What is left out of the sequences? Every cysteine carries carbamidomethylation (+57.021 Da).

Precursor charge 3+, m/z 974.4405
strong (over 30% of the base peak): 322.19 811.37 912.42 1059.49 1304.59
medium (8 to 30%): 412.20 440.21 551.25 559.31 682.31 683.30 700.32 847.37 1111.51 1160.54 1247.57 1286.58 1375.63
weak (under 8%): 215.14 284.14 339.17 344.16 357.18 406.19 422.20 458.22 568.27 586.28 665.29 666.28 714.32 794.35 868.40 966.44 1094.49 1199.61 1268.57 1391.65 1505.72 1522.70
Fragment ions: 215.14: a2; 284.14: int PW; 322.19: y2; 339.17: b3-H2O; 344.16: int NTQ; 357.18: b3; 406.19: y6²⁺; 412.20: int PWQ; 440.21: b4-H2O; 551.25: y4; 568.27: b5-H2O; 586.28: b5; 682.31: b6-H2O; 683.30: b6-NH3; 700.32: b6; 714.32: y5; 794.35: y6-NH3; 811.37: y6; 912.42: y7; 966.44: b8-NH3; 1059.49: y8; 1094.49: b9-NH3; 1111.51: b9; 1160.54: y9; 1247.57: y10; 1286.58: y11-H2O; 1304.59: y11; 1375.63: y12; 1522.70: y13
Leading candidate: ELNTQNPWQSSNFAGSTFTPYNDFR - 99%
Elemental formula: C130H181N35O43
Calculated mass: 2920.3052 Da
Mass error: -1.9 ppm

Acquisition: Organism(s): Segatella baroniae B14. The sample: strain: B14; material: cells; medium: M2-B. Digestion protease: trypsin. Peptides were fragmented with HCD and the spectra were recorded on Q Exactive HF.